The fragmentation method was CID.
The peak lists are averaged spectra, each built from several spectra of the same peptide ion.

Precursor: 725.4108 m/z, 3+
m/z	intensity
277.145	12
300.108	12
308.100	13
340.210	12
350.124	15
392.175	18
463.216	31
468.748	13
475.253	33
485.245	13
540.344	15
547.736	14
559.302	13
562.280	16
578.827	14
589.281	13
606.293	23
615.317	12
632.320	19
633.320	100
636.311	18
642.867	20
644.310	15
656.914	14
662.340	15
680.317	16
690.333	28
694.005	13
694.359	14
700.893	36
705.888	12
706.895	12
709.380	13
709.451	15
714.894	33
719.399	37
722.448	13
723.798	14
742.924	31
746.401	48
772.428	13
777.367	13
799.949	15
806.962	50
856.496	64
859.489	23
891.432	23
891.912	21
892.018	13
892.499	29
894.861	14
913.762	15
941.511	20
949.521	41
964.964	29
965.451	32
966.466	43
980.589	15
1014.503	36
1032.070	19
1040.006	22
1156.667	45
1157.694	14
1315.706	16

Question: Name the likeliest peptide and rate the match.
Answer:
- LYDAVQSIKPTVLIGTSGVGR [confident]

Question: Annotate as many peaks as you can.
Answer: {"277.145": "b2", "350.124": "internal-YDA", "392.175": "b3", "463.216": "b4", "475.253": "y5", "562.280": "b5", "578.827": "y12++", "615.317": "y7-H2O", "633.320": "y7", "642.867": "y13++", "662.340": "a6", "690.333": "b6", "705.888": "b13-H2O++", "714.894": "b13++", "719.399": "prec-H2O+++", "742.924": "y15++", "746.401": "y8", "777.367": "b7", "799.949": "b15++", "806.962": "y16++", "856.496": "y17++", "859.489": "y9", "892.018": "y18++", "941.511": "y10-NH3", "949.521": "y19++", "1156.667": "y12", "1315.706": "b12"}

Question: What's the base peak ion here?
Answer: The m/z 633.320 peak is y7, meaning the last 7 residues (GTSGVGR), charge 1+.

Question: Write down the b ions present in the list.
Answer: b2, b3, b4, b5, b6, b7, b12, b13 and b15.

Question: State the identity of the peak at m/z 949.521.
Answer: Assignment for m/z 949.521: y19++, i.e. the last 19 residues (DAVQSIKPTVLIGTSGVGR), charge 2+.

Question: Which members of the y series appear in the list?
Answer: y5, y7, y8, y9, y12, y13, y15, y16, y17, y18 and y19.